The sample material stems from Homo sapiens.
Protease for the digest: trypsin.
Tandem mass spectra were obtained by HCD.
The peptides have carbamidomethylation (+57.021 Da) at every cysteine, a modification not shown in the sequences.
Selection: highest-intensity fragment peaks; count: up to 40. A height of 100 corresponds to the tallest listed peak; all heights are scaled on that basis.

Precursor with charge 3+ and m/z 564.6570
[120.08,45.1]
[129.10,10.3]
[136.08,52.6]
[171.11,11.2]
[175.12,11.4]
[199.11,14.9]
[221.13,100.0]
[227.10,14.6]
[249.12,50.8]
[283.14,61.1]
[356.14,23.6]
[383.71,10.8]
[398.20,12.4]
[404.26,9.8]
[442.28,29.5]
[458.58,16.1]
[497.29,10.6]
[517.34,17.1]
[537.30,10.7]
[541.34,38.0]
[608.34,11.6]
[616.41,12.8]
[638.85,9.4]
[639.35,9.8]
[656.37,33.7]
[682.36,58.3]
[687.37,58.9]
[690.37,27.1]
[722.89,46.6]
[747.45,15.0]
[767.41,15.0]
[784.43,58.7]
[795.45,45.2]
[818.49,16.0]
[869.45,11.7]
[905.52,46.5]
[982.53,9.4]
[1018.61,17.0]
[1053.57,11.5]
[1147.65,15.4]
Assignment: HLFVGQLIQN[Deamidated]VGPIR
Est. probability: 99%
Close rivals: none found
Calculated monoisotopic mass: 1690.9519 Da; Mass error: -1.6 ppm; Matched intensity: 32%; Protein match: N-acetyllactosaminide beta-1,3-N-acetylglucosaminyltransferase 3 (B3GNT3, Q9Y2A9); Organism: Homo sapiens; Residues whose order the peaks leave open: H1-V4, G5-Q6, G12-I14
Ions assigned:
m/z 120.08: immonium F
m/z 175.12: y1
m/z 442.28: y4
m/z 497.29: b4
m/z 541.34: y5
m/z 639.35: y6-NH3
m/z 656.37: y6
m/z 682.36: b6
m/z 784.43: y7
m/z 795.45: b7